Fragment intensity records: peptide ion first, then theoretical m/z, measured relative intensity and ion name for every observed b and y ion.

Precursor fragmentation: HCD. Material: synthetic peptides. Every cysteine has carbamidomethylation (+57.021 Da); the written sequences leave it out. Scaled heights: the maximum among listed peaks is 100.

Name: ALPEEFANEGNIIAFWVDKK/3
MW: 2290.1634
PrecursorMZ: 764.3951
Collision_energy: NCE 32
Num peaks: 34
147.11 10 y1
185.13 19 b2
275.21 36 y2
282.18 1 b3
338.19 1 y5^2
390.23 23 y3
411.73 6 y6^2
447.25 6 y7^2
489.30 23 y4
503.79 11 y8^2
560.33 3 y9^2
617.35 4 y10^2
645.86 6 y11^2
675.38 42 y5
687.33 1 b6
710.39 3 y12^2
767.41 10 y13^2
802.93 13 y14^2
822.45 46 y6
876.46 14 y15^2
893.49 100 y7
940.98 13 y16^2
1005.50 9 y17^2
1006.57 67 y8
1054.03 17 y18^2
1119.66 10 y9
1172.52 1 b11
1233.70 6 y10
1285.61 3 b12
1290.72 16 y11
1419.76 4 y12
1533.81 5 y13
1604.84 4 y14
1751.91 2 y15

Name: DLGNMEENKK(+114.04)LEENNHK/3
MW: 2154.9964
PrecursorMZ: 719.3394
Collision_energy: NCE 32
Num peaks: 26
147.11 7 y1
229.12 53 b2
284.17 17 y2
286.14 14 b3
398.21 8 y3
400.18 12 b4
512.26 14 y4
531.22 6 b5
563.29 3 y8^2
627.33 10 y9^2
637.30 4 b10^2
641.30 23 y5
684.35 16 y10^2
748.88 17 y11^2
770.34 37 y6
813.40 38 y12^2
878.92 39 y13^2
879.90 4 b14^2
883.43 42 y7
935.94 23 y14^2
936.92 4 b15^2
964.45 100 y15^2
1125.56 25 y8
1253.66 5 y9
1367.70 6 y10
1496.75 3 y11

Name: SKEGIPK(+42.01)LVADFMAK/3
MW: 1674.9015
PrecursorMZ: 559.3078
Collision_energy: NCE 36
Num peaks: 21
147.11 26 y1
216.13 23 b2
218.15 39 y2
306.15 2 y5^2
345.18 8 b3
349.19 35 y3
391.72 18 b7^2
402.20 6 b4
448.27 2 b8^2
496.26 43 y4
515.28 95 b5
581.32 27 y10^2
611.29 31 y5
612.34 13 b6
666.37 12 y12^2
682.32 100 y6
781.39 79 y7
782.44 50 b7
894.48 51 y8
895.52 29 b8
1064.58 9 y9

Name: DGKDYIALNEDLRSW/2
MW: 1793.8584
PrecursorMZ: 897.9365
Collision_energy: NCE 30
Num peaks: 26
205.10 2 y1
292.13 3 y2
301.15 17 b3
416.18 59 b4
448.23 11 y3
561.31 52 y4
579.24 44 b5
674.33 5 b12^2
676.34 12 y5
692.33 33 b6
752.38 6 b13^2
763.36 15 b7
795.89 4 b14^2
805.38 15 y6
811.91 6 y13^2
840.42 9 y14^2
876.45 12 b8
919.43 45 y7
990.49 2 b9
1032.51 40 y8
1103.55 100 y9
1119.53 2 b10
1216.63 38 y10
1234.56 5 b11
1379.70 19 y11
1494.72 20 y12